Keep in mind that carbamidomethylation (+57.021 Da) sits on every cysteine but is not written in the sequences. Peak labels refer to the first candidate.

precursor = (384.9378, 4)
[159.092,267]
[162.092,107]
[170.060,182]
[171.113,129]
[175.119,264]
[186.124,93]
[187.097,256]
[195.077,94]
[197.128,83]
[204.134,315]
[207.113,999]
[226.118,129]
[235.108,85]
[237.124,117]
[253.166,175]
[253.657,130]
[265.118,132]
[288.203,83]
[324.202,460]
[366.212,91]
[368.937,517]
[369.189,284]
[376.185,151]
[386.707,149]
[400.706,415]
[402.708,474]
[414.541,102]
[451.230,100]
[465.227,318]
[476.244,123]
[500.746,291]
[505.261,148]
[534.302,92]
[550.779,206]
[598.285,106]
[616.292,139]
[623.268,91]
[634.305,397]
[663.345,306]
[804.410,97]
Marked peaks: y2 204.134 | b3 2+ 186.124 | b4 534.302 | b5 663.345 | b6 2+ 400.706 | b7 2+ 465.227 | b8 2+ 500.746 | y3-NH3 2+ 187.097 | b2-NH3 253.166 | precursor-CH4SO 4+ 368.937 | imm(W) 159.092 | precursor-CH4SO 4+ isotope 369.189
Interpretation: LRTYEHEAM[+15.9949]WGK
Certainty: 0.99
Modifications: oxidation on M9
Elemental formula: C68H101N19O20S
Monoisotopic mass: 1535.7191 Da
Share of listed intensity explained: 38%
Backbone bonds with an ion: 7 of 11
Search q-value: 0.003
Residues the ladder does not order: L1-T3, M9-W10, G11-K12

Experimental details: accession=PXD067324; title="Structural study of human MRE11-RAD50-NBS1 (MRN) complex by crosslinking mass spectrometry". Biological source: Homo sapiens. Experimental condition: material: purified recombinant MRN complex with ATM and DNA; strain: Expi293F (expression host); treatment: BS3 crosslinking with 80 bp dsDNA, ATP and ATM; extract: in-gel trypsin digest. The peptides come from proteins digested with trypsin. Instrument: Orbitrap Exploris 480. Charge deconvolution was applied to those fragments whose charge was readable.